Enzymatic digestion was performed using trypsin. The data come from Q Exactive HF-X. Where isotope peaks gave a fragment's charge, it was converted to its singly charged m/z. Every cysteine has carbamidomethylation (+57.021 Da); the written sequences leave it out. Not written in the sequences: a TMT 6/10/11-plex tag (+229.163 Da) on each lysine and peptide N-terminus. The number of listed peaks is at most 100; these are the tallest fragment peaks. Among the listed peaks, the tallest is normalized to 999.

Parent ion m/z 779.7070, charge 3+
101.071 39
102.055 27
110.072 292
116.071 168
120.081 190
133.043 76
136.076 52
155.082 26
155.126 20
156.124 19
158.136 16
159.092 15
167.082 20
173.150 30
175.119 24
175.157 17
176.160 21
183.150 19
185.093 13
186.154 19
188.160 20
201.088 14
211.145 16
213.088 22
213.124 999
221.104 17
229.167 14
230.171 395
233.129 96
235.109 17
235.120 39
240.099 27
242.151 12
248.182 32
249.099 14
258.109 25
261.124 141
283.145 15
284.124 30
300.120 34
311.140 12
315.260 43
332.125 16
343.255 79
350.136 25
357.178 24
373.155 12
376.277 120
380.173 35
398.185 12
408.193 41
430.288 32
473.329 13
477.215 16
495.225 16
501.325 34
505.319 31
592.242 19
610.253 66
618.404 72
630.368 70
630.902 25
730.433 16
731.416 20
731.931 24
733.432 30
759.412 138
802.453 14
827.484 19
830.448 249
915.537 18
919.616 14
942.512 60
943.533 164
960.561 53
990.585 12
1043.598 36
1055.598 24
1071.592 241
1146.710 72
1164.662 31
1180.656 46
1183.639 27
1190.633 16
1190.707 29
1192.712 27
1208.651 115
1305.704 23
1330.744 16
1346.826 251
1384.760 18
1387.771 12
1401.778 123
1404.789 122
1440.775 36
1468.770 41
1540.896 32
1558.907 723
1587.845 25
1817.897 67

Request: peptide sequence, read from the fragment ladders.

Precursor m/z 779.7070, charge 3+, neutral mass 2336.099 Da.

From the C-terminus, the y series, with water plus one proton (19.018) as its origin:
y1 116.071: +97.053 = P
y2 213.124: +97.053 = P
y3 373.155: +160.031 = C(+57.02)
Whole peptide (MH+) minus the last y ion: 1963.95 = an open gap

b ladder from the N-terminus, baseline proton = 1.007:
b1 343.255: +342.248 = L/I with the terminal +229.16
b2 430.288: +87.033 = S
b3 501.325: +71.037 = A
b4 630.368: +129.043 = E
b5 759.412: +129.044 = E
b6 830.448: +71.036 = A
b7 943.533: +113.085 = L/I
b8 1071.592: +128.059 = Q
b9 1208.651: +137.059 = H
b10 1305.704: +97.053 = P
b11 1468.770: +163.066 = Y
b? 1817.897: +349.127 = tentatively W + Y, order unknown

Across the two ladders, b 1817.897 to the complement of y 373.155: 147.06 = F

So far the sequence reads LSAEEALQHPY[gap 349.127]FCPP, with masses in place of the unread parts. Leu and Ile weigh the same, so both are written L.

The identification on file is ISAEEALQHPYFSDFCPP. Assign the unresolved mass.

FSD accounts for the 349.127 gap (calc. 349.127).
Total: 2336.099 Da calculated, 2336.099 Da from the precursor.

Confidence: high, 99%
Annotation: 101.07 -> imm(Q), 102.06 -> imm(E), 110.07 -> imm(H), 116.07 -> y1+, 120.08 -> imm(F), 133.04 -> imm(C(cam)), 136.08 -> imm(Y), 201.09 -> int(AE), 213.12 -> y2+, 230.17 -> intact tag, 233.13 -> int(PY-CO), 235.11 -> int(FS), 235.12 -> int(HP), 242.15 -> int(LQ), 261.12 -> int(PY), 283.15 -> int(YF-CO), 311.14 -> int(YF), 315.26 -> a1+, 332.13 -> int(FSD-H2O), 343.26 -> b1+, 350.14 -> int(FSD), 373.16 -> y3+, 398.19 -> int(HPY), 408.19 -> int(PYF), 430.29 -> b2+, 473.33 -> a3+, 495.23 -> int(PYFS), 501.33 -> b3+, 610.25 -> int(PYFSD), 630.37 -> b4+, 731.42 -> a5+, 759.41 -> b5+, 802.45 -> a6+, 830.45 -> b6+, 915.54 -> a7+, 943.53 -> b7+, 1043.60 -> a8+, 1071.59 -> b8+, 1180.66 -> a9+, 1190.63 -> b9-H2O+, 1208.65 -> b9+, 1305.70 -> b10+, 1440.78 -> a11+, 1468.77 -> b11+, 1817.90 -> b14+